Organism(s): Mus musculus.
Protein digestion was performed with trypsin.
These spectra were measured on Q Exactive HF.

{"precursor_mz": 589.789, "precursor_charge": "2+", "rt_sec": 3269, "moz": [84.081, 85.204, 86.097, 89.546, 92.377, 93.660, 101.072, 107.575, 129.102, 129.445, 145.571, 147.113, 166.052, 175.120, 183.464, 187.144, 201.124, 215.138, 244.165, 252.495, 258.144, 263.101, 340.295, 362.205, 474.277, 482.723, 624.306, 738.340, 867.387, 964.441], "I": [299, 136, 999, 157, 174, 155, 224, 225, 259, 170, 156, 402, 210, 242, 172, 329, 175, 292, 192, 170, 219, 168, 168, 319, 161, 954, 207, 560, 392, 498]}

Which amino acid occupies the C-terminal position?
Lysine, K.

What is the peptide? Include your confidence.
1. LTPENFDAGSK (near certain, 99%)

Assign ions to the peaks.
147.113 (y1), 362.205 (y4), 624.306 (y6), 738.340 (y7), 867.387 (y8), 964.441 (y9), 482.723 (y9++), 215.138 (b2), 129.102 (y1-H2O), 187.144 (a2), 263.101 (int. FD), 84.081 (immonium K-NH3), 86.097 (immonium L/I)

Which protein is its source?
Cation channel sperm-associated auxiliary subunit beta (Catsperb, A2RTF1), residues 506 to 516.